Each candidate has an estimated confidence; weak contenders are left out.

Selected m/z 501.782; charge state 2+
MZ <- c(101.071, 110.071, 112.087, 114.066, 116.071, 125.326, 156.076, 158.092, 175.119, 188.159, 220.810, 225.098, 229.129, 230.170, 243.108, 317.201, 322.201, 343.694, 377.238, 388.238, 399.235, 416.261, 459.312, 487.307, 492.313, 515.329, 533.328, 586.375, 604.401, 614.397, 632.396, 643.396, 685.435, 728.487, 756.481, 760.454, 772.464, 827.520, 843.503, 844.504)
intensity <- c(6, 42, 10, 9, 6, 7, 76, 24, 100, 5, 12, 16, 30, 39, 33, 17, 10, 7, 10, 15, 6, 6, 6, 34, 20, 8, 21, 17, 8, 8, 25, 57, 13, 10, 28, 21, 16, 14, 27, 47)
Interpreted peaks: 156.076 (y1 +H) | 243.108 (y2 +S) | 377.238 (b1 +(tmt)-F) | 533.328 (b3 +VG) | 632.396 (b4 +V) | 760.454 (b5 +Q) | 225.098 (y2-H2O) | 604.401 (a4) | 101.071 (Q immonium) | 110.071 (H immonium) | 230.170 (whole tag)
Top hit: (tmt)-FVGVQSH (confidence 98%)
Modified residues: a TMT 6/10/11-plex tag on the N-terminus
Elemental formula: C43[13C]4H72N11[15N]O12
Theoretical neutral mass: 1001.5497 Da
Bond coverage: 5 of 6
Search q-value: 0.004
Source protein: Threonine synthase (thrC, A0A6P1ZHD2)
Protein positions: 282-288
Species: Oceanidesulfovibrio marinus
Termini: one end was not made by the enzyme
Residues the ladder does not order: V2-G3

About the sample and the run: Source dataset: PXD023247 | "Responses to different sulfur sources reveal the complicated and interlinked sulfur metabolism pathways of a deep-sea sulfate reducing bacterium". The sample derives from Oceanidesulfovibrio marinus. Sample details: run type: fraction series; strain: CS1; material: cells. Proteins were subjected to digestion with trypsin. The instrument in this experiment was Q Exactive Plus; ions were fragmented by HCD.